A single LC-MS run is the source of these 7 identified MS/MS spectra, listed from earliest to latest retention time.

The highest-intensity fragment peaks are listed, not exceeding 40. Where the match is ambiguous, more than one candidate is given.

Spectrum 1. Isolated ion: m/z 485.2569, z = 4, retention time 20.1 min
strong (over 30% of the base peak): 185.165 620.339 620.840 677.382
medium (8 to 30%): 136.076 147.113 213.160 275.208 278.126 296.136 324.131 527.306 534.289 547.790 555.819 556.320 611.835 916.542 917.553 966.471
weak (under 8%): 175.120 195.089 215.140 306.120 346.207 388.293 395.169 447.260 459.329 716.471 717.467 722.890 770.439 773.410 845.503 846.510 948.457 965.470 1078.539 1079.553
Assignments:
mz,ion
147.113,y1 +K
346.207,y4 +AGA
447.260,y5 +T
534.289,y6 +S
722.890,y14++
773.410,y15++ +T
296.136,b3 +SAH
278.126,b3-H2O
Top hit: SAHPTESLRKEPASTAGAK, strong
Modified residues: none; Explained intensity: 13%; Cleavages seen: 7 of 18; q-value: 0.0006; Precursor neutral mass: 1936.998 Da
Probable co-eluting peptide: VLEGHAEKEALKK (3+), giving b2 213.160, y2 275.208, y3 388.293, y4 459.329, y6 716.471, y8 916.542

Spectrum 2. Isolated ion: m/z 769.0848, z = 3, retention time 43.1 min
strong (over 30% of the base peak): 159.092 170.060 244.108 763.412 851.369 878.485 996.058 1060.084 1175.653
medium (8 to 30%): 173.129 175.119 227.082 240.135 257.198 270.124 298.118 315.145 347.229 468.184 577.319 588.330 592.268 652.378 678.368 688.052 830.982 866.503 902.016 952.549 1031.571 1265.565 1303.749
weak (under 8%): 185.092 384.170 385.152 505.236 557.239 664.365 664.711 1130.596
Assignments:
mz,ion
347.229,y3 +SLK
577.319,y5 +TE
678.368,y6 +T
878.485,y8 +SI
1175.653,y11 +PSI
588.330,y11++
1303.749,y12 +K
652.378,y12++
830.982,y15++ +TQK
866.503,y16++ +A
902.016,y17++ +A
952.549,y18++ +T
996.058,y19++ +S
1031.571,y20++ +A
688.052,y20+++
1060.084,y21++ +G
244.108,b2 +WG
315.145,b3 +A
1130.596,b11
384.170,b4-H2O
763.412,prec-NH3+++
185.092,int(PS)
257.198,int(KK)
159.092,imm(W)
Top hit: WGASTAATQKKPSISITTESLK, very strong
Modified residues: none; Explained intensity: 76%; Cleavages seen: 13 of 21; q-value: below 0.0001; Precursor neutral mass: 2304.233 Da

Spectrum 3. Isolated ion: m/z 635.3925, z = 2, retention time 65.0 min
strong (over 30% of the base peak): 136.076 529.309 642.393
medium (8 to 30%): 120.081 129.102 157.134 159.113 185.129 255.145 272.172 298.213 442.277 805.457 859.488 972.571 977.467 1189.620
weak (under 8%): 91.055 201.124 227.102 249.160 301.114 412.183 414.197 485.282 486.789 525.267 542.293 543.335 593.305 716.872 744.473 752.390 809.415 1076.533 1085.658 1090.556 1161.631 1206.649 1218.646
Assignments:
mz,ion
859.488,y7
972.571,y8 +I
486.789,y8++
1085.658,y9 +L
543.335,y9++
185.129,b2 +AL
298.213,b3 +L
129.102,y1-H2O
157.134,a2
Top hit: ALLIDELNKLK, strong
Modified residues: none; Explained intensity: 23%; Cleavages seen: 3 of 10; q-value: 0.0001; Precursor neutral mass: 1268.770 Da

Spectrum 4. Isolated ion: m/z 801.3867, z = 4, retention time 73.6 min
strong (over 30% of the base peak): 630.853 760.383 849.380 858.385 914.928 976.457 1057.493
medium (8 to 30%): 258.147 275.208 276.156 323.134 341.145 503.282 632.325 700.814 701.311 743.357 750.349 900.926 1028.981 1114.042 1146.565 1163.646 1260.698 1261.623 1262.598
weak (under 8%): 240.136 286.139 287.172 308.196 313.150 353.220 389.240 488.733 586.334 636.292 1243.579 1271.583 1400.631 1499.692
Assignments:
mz,ion
276.156,y2 +EK
389.240,y3 +L
503.282,y4 +N
632.325,y5 +E
760.383,y6 +Q
976.457,y8 +SE
488.733,y8++
1146.565,y10 +GL
1271.583,b13
636.292,b13++
1400.631,b14 +E
700.814,b14++
1499.692,b15 +V
750.349,b15++
858.385,b17++ +SE
914.928,b18++ +I
1028.981,b20++ +ID
1057.493,b21++ +G
1114.042,b22++ +L
258.147,y2-H2O
743.357,y6-NH3
1243.579,y11-H2O
849.380,b17-H2O++
286.139,int(IDG)
701.311,b14++ isotope
Top hit: GSGLSMSAARSEHEVSEIIDGLSEQENLEK, strong
Modified residues: none; Explained intensity: 74%; Cleavages seen: 13 of 29; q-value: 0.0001; Precursor neutral mass: 3201.518 Da

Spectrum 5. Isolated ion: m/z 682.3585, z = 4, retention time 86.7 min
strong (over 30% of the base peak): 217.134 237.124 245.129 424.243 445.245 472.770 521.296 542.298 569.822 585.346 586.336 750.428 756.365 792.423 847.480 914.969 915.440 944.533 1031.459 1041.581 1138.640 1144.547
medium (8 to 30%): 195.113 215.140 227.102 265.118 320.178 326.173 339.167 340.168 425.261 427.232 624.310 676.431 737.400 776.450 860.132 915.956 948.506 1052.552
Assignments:
mz,ion
425.261,y3 +LHR
750.428,y6 +PLD
847.480,y7 +P
424.243,y7++
944.533,y8 +P
472.770,y8++
1041.581,y9 +P
521.296,y9++
1138.640,y10 +P
569.822,y10++
756.365,b8
1031.459,b11 +MSG
1144.547,b12 +L
195.113,int(PP)
217.134,int(PF-CO)
245.129,int(PF)
326.173,int(PLD)
445.245,int(PFLS)
542.298,int(PFLSP)
Top hit: KGPDPGGFMSGLPFLSPPPPPLDLHR, strong
Modified residues: none; Explained intensity: 65%; Cleavages seen: 9 of 25; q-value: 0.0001; Precursor neutral mass: 2725.405 Da

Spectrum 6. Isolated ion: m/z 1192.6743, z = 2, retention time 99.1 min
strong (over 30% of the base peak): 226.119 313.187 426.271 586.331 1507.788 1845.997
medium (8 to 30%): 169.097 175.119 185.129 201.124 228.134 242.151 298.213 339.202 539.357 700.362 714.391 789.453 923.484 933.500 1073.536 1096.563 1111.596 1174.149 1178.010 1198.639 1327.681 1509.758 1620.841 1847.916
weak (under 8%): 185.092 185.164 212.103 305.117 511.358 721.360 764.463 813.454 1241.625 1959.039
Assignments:
mz,ion
175.119,y1 +R
789.453,y7
933.500,y9 +GS
1096.563,y10 +Y
1507.788,y14
1845.997,y17 +PQI
923.484,y17++
1959.039,y18 +L
185.129,b2 +AL
313.187,b3 +Q
426.271,b4 +I
539.357,b5 +L
764.463,b7 +PQ
511.358,a5
185.092,int(PS)
201.124,int(SI)
226.119,int(PQ)
228.134,int(NL)
242.151,int(LQ)
339.202,int(LPQ)
Top hit: ALQILPQIPSNLYGSPGSIFIR, strong
Modified residues: none; Explained intensity: 66%; Cleavages seen: 10 of 21; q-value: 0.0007; Precursor neutral mass: 2383.334 Da

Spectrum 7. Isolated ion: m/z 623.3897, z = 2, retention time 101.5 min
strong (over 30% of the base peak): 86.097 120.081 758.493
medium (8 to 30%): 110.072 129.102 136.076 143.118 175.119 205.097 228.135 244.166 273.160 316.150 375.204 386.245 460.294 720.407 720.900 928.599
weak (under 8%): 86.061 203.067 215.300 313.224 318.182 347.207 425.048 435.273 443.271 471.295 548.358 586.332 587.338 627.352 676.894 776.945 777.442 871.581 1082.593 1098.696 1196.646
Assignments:
mz,ion
175.119,y1 +R
435.273,y3 +FL
548.358,y4 +L
758.493,y6 +PI
871.581,y7 +I
928.599,y8 +G
1098.696,y10 +GI
205.097,b2 +FG
318.182,b3 +I
375.204,b4 +G
347.207,a4
228.135,int(GIG)
471.295,int(PILF)
86.097,imm(L/I)
120.081,imm(F)
Top hit: FGIGIPILFLR, very strong
Modified residues: none; Explained intensity: 63%; Cleavages seen: 8 of 10; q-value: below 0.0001; Precursor neutral mass: 1244.765 Da

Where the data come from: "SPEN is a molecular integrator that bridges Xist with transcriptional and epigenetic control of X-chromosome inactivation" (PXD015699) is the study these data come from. Source species: Mus musculus. The sample: material: nuclear extract; extract: GFP-trap immunoprecipitate. Proteins were proteolysed with trypsin. These are HCD spectra acquired on Q Exactive HF-X.